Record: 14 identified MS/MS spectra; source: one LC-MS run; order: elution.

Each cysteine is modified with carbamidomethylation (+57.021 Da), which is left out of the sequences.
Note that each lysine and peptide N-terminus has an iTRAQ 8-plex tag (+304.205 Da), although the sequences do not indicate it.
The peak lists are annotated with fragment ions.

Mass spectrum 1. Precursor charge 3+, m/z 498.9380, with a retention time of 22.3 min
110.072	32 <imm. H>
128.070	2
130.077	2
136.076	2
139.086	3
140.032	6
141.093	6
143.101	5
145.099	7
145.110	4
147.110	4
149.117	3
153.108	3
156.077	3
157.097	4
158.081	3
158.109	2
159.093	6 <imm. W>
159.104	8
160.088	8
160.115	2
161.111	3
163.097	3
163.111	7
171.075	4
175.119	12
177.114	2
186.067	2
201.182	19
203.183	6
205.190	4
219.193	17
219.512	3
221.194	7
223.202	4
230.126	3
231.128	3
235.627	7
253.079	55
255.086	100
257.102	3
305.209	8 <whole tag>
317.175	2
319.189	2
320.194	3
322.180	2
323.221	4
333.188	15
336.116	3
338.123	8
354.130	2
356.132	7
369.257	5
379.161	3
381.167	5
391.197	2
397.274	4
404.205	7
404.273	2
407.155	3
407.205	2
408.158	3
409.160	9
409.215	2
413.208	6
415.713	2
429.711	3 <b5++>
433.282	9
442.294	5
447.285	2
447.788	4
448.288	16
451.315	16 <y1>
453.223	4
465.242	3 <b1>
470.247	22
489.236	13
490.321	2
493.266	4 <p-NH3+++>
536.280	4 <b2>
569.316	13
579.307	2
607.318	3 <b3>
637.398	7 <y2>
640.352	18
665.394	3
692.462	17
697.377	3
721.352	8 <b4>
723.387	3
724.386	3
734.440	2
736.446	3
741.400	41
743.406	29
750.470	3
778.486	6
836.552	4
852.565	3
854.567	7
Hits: {"CAANHWK": 0.90}
Formula: C52[13C]14H103N19[15N]2O16S
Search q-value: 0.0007
Protein match: Laminin subunit beta-1 (C7M84_007646, A0A423TBN1)
Species: Penaeus vannamei
Residues whose order the peaks leave open: none

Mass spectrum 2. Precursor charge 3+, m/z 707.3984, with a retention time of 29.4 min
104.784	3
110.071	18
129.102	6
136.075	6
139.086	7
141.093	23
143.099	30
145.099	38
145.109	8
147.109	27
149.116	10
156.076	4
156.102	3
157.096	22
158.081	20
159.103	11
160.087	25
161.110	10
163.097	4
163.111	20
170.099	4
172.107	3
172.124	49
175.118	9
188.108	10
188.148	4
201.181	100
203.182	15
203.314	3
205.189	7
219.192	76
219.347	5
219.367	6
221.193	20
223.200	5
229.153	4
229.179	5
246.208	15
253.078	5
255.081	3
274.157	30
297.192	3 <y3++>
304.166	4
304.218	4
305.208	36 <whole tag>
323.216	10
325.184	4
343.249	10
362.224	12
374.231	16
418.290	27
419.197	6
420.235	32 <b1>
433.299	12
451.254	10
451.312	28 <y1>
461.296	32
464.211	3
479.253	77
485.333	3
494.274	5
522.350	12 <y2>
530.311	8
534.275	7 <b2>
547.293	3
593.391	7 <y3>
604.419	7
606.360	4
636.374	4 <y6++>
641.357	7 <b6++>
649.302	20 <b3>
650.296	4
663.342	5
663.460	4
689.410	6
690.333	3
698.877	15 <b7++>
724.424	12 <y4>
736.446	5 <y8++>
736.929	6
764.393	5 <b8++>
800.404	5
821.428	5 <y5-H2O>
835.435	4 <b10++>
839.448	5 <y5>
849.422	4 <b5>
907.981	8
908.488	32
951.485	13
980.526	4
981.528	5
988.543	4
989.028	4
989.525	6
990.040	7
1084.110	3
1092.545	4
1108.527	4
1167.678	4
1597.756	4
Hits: {"DNDSLKDMAAK": 0.90}
Formula: C69[13C]21H154N23[15N]3O29S
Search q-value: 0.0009
Protein match: Saccharopine dehydrogenase NADP binding domain-containing protein (C7M84_001199, A0A3R7PR69)
Species: Penaeus vannamei
Residues whose order the peaks leave open: S4-L5

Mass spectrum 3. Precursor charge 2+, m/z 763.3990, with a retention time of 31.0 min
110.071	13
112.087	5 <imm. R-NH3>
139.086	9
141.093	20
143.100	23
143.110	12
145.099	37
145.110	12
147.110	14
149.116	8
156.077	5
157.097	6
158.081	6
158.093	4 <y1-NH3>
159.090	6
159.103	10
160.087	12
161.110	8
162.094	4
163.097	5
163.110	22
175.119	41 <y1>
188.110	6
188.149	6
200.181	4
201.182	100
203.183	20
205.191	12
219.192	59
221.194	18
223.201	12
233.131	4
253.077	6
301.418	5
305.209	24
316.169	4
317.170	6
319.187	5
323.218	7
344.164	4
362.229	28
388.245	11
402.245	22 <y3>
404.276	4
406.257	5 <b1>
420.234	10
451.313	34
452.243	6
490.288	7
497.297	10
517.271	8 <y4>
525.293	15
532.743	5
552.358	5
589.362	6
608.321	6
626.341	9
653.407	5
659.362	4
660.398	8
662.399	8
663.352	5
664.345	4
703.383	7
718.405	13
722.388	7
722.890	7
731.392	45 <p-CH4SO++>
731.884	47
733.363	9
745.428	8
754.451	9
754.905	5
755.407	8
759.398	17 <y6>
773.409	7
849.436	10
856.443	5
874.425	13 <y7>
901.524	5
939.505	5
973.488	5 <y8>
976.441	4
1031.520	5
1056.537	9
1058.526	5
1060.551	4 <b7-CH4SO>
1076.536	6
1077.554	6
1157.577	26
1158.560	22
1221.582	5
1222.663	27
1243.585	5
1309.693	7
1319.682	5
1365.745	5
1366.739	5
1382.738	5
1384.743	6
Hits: {"TM[Oxidation]VDLEDQVR": 0.90}
Formula: C56[13C]7H108N17[15N]O23S
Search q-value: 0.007
Protein match: Uso1p (C7M84_010184, A0A423T4T4)
Species: Penaeus vannamei
Residues whose order the peaks leave open: L5-E6, Q8-V9

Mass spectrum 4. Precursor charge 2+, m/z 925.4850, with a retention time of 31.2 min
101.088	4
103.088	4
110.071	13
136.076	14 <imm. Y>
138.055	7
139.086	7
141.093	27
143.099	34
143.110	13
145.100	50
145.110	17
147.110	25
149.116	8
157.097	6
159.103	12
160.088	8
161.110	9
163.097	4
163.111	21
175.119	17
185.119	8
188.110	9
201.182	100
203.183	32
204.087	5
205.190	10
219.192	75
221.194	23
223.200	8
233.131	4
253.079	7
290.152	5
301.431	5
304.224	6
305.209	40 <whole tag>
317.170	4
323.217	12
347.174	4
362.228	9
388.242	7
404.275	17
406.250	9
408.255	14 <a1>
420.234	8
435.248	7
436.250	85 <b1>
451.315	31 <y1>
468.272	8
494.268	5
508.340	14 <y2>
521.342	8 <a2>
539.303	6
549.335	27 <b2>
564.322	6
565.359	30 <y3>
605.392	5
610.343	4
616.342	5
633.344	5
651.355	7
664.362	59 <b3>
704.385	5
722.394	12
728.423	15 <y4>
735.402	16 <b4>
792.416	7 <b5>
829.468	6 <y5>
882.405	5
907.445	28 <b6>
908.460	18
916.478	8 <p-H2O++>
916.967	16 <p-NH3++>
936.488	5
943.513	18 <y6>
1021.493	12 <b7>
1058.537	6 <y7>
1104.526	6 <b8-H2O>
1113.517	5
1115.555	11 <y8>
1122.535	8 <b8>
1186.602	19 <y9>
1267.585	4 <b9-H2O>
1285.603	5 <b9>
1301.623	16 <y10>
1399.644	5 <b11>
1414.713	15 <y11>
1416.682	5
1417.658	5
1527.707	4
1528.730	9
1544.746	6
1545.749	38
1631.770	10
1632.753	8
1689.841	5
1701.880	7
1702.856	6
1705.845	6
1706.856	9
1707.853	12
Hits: {"MIDAGDNTYGGK": 0.99}
Formula: C65[13C]14H128N20[15N]2O26S
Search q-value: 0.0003
Protein match: Putative non-specific lipid-transfer protein (C7M84_018540, A0A3R7P855)
Species: Penaeus vannamei
Residues whose order the peaks leave open: none

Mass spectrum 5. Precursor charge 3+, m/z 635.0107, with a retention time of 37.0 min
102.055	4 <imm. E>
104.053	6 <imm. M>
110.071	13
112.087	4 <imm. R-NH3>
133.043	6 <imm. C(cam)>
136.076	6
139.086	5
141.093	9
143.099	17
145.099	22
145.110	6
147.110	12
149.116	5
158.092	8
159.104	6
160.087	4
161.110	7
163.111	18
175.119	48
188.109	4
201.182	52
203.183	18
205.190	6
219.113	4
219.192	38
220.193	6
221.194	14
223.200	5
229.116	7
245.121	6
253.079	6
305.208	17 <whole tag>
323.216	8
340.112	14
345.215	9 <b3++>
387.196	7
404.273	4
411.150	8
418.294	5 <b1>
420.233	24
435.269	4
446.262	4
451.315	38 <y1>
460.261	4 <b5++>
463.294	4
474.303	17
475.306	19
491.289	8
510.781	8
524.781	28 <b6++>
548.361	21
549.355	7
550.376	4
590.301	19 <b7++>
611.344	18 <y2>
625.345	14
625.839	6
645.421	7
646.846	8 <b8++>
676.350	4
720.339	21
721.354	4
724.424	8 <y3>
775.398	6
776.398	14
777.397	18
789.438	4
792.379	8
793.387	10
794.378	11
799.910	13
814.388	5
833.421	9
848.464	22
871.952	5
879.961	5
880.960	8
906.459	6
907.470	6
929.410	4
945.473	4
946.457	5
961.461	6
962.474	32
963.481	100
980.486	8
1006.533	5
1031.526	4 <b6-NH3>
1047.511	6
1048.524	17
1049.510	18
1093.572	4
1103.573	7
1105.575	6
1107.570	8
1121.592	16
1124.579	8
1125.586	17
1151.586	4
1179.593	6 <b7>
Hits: {"LRDTEEMLCK": 0.90}
Formula: C66[13C]14H139N21[15N]2O25S2
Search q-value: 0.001
Protein match: Charged multivesicular body protein 4b (C7M84_000947, A0A3R7PXM5)
Species: Penaeus vannamei
Residues whose order the peaks leave open: R2-D3, T4-E5

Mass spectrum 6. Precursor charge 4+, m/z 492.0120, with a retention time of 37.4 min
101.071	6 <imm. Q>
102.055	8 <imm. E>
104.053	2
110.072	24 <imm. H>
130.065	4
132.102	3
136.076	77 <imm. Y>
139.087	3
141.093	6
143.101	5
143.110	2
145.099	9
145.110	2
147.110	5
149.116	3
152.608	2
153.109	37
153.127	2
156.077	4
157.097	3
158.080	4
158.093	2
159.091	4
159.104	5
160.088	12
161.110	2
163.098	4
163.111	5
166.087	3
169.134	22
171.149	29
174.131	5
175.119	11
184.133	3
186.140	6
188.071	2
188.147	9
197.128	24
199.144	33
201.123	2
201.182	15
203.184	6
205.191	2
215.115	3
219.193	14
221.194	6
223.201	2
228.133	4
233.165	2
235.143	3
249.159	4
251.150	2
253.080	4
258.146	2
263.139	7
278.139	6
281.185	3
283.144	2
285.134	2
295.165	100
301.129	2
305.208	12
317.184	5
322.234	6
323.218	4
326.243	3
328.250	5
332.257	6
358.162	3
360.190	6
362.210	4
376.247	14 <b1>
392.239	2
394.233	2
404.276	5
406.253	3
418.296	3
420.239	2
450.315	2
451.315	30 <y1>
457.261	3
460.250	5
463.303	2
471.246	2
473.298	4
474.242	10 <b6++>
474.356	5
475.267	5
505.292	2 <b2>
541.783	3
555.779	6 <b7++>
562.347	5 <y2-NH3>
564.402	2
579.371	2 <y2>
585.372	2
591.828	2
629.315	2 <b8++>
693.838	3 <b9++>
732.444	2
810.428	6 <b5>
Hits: {"AEGTFHYFEQK": 0.99}
Formula: C77[13C]14H133N21[15N]2O25
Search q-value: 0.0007
Protein match: VWFD domain-containing protein (C7M84_009024, A0A3R7MYA0)
Species: Penaeus vannamei
Residues whose order the peaks leave open: G3-F5

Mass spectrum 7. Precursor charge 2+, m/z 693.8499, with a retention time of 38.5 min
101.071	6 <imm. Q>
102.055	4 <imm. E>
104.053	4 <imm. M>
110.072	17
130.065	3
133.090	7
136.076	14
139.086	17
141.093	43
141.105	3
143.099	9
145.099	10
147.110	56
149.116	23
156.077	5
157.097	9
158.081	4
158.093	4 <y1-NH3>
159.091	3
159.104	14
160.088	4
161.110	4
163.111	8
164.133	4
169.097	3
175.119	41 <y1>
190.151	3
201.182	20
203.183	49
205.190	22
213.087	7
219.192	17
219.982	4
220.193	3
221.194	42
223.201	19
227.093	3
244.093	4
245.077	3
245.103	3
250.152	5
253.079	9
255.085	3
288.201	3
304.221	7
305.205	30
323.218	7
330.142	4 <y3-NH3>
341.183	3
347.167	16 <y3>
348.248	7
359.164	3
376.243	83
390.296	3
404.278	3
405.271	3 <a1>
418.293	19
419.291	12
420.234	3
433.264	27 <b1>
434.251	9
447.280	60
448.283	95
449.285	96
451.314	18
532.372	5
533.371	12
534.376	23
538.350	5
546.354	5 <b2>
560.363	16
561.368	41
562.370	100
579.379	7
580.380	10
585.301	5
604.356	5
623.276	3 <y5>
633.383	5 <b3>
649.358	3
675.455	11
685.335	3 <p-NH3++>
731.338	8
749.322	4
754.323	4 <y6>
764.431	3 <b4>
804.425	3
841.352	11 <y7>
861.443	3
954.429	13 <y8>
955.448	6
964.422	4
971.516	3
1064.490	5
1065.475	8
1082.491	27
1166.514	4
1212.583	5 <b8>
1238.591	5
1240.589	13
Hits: {"QLSMFEGDR": 0.90}
Formula: C52[13C]7H95N16[15N]O19S
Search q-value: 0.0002
Protein match: MAM domain-containing protein (C7M84_015675, A0A423SPZ7)
Species: Penaeus vannamei
Residues whose order the peaks leave open: F5-E6, G7-D8

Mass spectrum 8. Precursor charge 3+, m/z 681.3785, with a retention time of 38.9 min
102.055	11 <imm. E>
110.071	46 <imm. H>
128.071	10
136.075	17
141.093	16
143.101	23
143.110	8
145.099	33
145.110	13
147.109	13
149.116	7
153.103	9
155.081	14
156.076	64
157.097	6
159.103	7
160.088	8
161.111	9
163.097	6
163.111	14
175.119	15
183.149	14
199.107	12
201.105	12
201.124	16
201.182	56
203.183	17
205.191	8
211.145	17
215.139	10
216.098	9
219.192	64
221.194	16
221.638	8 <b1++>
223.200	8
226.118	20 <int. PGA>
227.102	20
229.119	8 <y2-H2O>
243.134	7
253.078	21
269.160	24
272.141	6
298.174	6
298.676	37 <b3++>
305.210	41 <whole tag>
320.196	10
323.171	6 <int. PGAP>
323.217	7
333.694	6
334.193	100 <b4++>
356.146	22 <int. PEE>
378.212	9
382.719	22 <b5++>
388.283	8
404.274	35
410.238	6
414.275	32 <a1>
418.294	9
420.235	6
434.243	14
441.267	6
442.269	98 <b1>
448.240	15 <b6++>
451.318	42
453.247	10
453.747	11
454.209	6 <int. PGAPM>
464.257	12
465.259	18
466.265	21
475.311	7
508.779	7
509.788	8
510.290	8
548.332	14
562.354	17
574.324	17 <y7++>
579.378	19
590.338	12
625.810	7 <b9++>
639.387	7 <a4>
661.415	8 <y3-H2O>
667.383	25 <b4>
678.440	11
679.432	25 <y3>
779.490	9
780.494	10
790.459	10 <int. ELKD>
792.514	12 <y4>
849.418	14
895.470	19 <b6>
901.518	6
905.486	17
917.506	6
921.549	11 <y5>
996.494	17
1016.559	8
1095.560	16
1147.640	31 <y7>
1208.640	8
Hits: {"HPGAPMPEELKDI": 0.99}
Formula: C77[13C]14H148N22[15N]2O26S
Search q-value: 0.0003
Protein match: Zinc finger protein (C7M84_007228, A0A423TCV7)
Species: Penaeus vannamei
Residues whose order the peaks leave open: P2-G3, P7-E8, K11-I13

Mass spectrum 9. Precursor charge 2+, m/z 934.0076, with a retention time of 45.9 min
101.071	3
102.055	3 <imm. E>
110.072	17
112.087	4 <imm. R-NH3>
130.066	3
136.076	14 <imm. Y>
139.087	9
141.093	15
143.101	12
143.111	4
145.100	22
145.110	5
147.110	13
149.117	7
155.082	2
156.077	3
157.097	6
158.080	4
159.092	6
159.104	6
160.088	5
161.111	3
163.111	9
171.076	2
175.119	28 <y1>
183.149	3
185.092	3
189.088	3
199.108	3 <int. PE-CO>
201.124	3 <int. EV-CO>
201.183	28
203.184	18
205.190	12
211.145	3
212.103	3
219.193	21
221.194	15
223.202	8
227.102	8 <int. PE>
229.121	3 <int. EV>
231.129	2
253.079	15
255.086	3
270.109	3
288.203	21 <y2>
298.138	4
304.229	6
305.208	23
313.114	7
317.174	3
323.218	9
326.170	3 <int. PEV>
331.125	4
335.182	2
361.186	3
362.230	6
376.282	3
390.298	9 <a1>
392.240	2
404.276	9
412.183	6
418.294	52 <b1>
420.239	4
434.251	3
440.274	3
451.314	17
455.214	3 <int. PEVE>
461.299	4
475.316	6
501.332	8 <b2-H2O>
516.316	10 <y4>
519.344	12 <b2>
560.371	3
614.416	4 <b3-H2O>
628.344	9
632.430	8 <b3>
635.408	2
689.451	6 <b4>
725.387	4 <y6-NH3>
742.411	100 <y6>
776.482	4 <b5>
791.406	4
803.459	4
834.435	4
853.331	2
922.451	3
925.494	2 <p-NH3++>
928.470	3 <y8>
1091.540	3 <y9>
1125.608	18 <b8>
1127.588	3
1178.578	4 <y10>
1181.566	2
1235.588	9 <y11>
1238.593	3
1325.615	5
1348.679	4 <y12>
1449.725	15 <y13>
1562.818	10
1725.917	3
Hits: {"ITLGSYADPEVEIR": 0.99}
Formula: C76[13C]7H135N20[15N]O27
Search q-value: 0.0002
Protein match: Glycoside hydrolase family 31 TIM barrel domain-containing protein (C7M84_007924, A0A3R7M6W2)
Species: Penaeus vannamei
Residues whose order the peaks leave open: A7-D8, P9-E10, V11-E12

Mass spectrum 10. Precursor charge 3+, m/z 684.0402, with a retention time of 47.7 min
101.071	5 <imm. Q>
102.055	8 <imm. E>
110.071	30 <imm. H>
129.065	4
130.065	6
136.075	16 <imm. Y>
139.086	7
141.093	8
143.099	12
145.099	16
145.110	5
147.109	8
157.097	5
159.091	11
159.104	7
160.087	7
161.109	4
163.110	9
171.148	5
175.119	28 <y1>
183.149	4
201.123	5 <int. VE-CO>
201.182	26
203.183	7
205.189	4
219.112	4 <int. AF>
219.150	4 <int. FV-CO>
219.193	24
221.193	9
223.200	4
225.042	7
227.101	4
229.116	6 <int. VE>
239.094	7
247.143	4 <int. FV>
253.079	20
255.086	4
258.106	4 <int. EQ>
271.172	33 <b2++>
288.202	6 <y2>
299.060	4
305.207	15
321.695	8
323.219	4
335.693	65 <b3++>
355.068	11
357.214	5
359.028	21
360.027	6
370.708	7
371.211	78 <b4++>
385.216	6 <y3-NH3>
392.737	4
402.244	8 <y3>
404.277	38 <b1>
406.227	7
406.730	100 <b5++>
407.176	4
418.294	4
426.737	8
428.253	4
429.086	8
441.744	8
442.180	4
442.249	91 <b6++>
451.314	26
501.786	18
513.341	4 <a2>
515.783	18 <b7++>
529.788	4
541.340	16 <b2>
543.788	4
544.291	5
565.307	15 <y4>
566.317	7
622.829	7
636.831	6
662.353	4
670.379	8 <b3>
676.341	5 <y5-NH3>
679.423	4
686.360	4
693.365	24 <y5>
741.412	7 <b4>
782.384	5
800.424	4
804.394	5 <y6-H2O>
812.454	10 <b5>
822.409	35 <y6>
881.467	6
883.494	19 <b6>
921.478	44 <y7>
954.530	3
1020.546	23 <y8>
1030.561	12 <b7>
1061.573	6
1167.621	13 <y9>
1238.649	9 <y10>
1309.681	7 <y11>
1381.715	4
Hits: {"VHEAAAFVVEQYNLR": 0.99}
Formula: C86[13C]7H144N25[15N]O26
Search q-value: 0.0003
Protein match: Putative cysteine proteinase (C7M84_013855, A0A3R7QHX6)
Species: Penaeus vannamei
Residues whose order the peaks leave open: none

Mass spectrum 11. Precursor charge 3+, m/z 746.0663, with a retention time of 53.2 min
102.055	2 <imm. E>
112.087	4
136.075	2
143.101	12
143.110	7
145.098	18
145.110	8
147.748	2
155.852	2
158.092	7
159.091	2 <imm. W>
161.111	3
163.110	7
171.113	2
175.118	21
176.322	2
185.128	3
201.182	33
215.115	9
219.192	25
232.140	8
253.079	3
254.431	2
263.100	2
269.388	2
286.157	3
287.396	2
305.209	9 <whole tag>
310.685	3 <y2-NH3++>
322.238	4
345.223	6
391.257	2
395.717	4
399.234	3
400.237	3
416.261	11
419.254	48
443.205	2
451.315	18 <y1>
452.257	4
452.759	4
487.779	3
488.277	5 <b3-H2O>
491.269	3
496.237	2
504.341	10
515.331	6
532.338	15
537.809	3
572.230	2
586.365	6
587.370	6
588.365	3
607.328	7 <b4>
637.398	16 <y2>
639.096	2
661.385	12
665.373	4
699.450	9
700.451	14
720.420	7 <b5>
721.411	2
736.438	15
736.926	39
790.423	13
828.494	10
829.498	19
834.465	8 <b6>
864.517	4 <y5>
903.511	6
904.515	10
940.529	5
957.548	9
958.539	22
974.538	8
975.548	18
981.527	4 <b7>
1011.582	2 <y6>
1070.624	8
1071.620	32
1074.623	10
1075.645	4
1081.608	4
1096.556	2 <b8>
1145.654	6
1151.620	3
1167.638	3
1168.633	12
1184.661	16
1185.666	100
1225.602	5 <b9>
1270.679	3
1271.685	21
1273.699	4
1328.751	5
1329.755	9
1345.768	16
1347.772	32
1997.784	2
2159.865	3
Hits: {"GSGTINFDEFGAVWK": 0.90}
Formula: C89[13C]14H154N24[15N]2O29
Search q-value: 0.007
Residues whose order the peaks leave open: G1-T4, G11-V13
Apparently also in the isolation window: NLEELAVALGR (2+), giving y1 175.118, y2 232.140, y3 345.223, y4 416.261, y5 515.331, b2 532.338, y6 586.365, b3 661.385, y7 699.450, b4 790.423, y8 828.494, b5 903.511, b6 974.538, y10 1070.624

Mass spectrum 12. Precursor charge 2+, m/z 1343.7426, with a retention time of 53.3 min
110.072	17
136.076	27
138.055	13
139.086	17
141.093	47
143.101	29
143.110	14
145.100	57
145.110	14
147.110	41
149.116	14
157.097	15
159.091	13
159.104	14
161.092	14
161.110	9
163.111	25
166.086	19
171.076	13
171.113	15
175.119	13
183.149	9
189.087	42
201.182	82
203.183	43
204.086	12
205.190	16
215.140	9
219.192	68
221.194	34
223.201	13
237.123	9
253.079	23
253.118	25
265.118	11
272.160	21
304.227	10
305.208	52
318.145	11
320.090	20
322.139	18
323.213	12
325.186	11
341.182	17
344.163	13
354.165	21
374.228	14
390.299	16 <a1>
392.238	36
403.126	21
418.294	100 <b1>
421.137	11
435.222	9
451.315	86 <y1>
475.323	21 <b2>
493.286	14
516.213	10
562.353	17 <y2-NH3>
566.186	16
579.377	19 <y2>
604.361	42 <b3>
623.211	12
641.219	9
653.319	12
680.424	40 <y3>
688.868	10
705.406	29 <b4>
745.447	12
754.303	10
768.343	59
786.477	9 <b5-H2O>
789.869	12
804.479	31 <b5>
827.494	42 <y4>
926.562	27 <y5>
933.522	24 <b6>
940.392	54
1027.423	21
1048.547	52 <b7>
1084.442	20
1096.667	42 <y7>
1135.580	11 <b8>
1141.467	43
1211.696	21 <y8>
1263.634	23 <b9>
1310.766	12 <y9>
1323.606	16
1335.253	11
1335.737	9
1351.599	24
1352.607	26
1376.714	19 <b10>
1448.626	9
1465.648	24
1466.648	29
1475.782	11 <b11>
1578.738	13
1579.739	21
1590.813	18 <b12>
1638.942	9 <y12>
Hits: {"LGETVEDSQLVDGIVFTQK": 0.99}
Formula: C105[13C]14H196N28[15N]2O39
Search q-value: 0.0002
Protein match: T-complex protein 1 subunit delta (C7M84_016261, A0A423SNI6)
Species: Penaeus vannamei
Residues whose order the peaks leave open: G13-I14

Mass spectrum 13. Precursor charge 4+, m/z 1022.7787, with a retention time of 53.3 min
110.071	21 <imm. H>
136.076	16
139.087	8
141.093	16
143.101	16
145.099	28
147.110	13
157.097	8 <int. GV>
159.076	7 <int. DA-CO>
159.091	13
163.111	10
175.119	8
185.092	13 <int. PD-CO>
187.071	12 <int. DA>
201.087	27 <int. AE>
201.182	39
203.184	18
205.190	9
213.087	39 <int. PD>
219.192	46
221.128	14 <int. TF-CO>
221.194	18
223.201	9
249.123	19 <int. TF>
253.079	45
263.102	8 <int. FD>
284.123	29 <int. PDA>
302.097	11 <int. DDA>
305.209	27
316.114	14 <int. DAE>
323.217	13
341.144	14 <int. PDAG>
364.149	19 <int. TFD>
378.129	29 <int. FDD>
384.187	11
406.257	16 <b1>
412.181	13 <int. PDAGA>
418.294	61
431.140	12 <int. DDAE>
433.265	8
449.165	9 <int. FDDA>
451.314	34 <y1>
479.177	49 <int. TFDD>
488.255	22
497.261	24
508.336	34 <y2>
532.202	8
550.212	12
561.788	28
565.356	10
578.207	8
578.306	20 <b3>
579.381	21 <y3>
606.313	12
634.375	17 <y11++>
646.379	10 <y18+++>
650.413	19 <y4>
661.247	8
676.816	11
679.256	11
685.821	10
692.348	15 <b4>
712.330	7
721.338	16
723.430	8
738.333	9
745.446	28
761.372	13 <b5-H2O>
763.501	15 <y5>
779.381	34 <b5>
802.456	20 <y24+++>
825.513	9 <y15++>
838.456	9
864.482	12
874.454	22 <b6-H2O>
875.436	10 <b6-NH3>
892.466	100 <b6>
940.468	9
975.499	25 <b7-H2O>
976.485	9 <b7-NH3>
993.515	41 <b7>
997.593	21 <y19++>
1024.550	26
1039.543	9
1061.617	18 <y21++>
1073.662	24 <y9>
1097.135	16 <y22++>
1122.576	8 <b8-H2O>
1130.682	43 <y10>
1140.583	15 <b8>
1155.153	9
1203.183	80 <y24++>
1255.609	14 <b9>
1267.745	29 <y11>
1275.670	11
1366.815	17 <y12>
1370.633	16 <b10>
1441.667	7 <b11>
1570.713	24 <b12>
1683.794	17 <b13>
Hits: {"TGDNSITFDDAELPDAGAGSTVLAVVHGPGGVLAAGK": 0.90}
Formula: C164[13C]14H287N47[15N]2O60
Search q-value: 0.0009
Protein match: Fibronectin type-III domain-containing protein (C7M84_009145, A0A3R7PHX2)
Species: Penaeus vannamei
Residues whose order the peaks leave open: G2-D3, P14-D15, G17-A18, S20-V22, L23-V25, P29-V32

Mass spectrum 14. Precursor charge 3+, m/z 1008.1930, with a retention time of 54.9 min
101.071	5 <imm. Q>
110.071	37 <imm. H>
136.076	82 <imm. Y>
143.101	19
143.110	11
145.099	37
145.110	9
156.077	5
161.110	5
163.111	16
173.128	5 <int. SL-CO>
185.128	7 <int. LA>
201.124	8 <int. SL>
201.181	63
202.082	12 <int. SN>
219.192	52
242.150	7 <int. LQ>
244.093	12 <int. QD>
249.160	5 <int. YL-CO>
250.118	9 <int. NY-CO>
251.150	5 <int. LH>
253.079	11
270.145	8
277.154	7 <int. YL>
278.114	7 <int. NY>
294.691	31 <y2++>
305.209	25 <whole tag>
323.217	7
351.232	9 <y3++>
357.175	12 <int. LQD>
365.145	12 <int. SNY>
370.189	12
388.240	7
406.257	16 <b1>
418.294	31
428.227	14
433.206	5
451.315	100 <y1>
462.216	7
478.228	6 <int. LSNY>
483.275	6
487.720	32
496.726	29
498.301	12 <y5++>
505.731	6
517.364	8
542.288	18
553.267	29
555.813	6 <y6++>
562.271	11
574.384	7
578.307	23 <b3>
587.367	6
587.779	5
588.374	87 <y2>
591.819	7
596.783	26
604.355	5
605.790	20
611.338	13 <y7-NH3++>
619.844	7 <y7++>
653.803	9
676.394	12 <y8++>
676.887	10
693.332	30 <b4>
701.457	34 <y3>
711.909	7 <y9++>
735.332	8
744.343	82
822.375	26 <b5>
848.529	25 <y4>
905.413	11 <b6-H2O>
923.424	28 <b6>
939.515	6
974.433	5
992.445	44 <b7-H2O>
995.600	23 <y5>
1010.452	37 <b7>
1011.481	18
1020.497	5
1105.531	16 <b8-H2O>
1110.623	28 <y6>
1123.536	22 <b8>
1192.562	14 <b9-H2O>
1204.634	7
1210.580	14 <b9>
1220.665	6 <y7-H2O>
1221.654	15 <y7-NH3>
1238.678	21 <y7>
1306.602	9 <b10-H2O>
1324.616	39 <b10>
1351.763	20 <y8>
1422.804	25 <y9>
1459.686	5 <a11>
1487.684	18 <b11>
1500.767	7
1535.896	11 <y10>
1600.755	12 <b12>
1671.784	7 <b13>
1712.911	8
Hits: {"TGDDETSLSNYLALQDFFLHK": 0.99}
Formula: C122[13C]14H208N32[15N]2O43
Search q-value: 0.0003
Protein match: Carboxypeptidase (C7M84_008500, A0A3R7ML40)
Species: Penaeus vannamei
Residues whose order the peaks leave open: G2-D3

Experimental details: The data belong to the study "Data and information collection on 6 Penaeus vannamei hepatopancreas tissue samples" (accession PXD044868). Organism(s): Penaeus vannamei. The proteins underwent trypsin digestion. Data acquired on Q Exactive HF.